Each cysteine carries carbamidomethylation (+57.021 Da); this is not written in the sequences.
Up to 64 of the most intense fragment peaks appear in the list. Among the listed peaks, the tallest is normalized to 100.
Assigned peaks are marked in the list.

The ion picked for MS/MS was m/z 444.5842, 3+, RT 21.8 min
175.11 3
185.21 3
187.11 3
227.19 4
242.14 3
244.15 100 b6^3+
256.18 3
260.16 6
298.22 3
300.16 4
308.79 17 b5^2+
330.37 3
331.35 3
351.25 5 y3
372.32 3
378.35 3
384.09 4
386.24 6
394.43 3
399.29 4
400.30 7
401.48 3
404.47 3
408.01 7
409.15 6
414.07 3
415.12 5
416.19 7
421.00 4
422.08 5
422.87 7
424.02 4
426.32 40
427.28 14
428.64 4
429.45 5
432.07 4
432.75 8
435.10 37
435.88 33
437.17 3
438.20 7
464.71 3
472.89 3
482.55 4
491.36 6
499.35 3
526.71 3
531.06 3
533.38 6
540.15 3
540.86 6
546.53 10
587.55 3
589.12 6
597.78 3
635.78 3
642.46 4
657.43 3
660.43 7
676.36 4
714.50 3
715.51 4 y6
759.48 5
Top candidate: HEHVNLK[+8.0142]DVPK[+8.0142] (low)

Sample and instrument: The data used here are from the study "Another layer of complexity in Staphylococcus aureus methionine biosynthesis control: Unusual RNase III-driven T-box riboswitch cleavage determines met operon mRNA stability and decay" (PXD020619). The biological source of the sample is Staphylococcus aureus subsp. aureus str. Newman. Digestion: trypsin. The technique used to fragment the peptides was CID. The fragment scans are low resolution (about ±0.5 m/z).